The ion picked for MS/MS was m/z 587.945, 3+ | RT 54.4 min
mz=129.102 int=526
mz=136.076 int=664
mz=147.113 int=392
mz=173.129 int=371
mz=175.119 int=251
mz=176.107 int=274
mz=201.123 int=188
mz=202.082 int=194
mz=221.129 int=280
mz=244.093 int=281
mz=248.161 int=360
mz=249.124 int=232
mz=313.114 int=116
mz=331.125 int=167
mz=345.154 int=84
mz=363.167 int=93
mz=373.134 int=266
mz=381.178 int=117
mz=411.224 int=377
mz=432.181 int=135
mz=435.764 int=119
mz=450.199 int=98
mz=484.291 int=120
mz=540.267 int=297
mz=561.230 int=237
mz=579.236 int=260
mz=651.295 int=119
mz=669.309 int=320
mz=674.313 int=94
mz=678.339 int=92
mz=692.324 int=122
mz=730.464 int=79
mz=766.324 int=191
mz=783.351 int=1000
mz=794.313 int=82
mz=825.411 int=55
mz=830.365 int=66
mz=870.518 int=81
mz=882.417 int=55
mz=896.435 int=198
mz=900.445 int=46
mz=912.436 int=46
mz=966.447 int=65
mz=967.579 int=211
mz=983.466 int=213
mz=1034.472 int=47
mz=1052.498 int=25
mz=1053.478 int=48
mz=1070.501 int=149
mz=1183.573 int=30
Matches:
- FTNSELSSLNEEYTK (99%)
Modified residues: none; Formula: C76H116N18O30; Matched intensity: 81%; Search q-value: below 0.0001; Protein: DNA mismatch repair protein Msh2 (Msh2, P43247); Stretches of unproven order: F1-T2
Annotation:
  147.113 y1 +K
  248.161 y2 +T
  411.224 y3 +Y
  540.267 y4 +E
  669.309 y5 +E
  783.351 y6 +N
  896.435 y7 +L
  983.466 y8 +S
  1070.501 y9 +S
  249.124 b2 +FT
  363.167 b3 +N
  450.199 b4 +S
  579.236 b5 +E
  692.324 b6 +L
  129.102 y1-H2O
  651.295 y5-H2O
  766.324 y6-NH3
  966.447 y8-NH3
  1052.498 y9-H2O
  1053.478 y9-NH3
  345.154 b3-H2O
  561.230 b5-H2O
  674.313 b6-H2O
  221.129 a2
  173.129 LS-CO internal
  201.123 LS internal
  202.082 NS internal
  244.093 NE internal
  313.114 NSE-H2O internal
  331.125 NSE internal
  373.134 NEE internal
  136.076 imm. Y

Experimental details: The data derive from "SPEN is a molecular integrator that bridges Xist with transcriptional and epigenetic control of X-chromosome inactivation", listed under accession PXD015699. Sample from Mus musculus. Recorded for this sample: material: nuclear extract; extract: GFP-trap immunoprecipitate. The peptides come from proteins digested with trypsin. The measurements used Q Exactive HF-X as the mass spectrometer and HCD for fragmentation.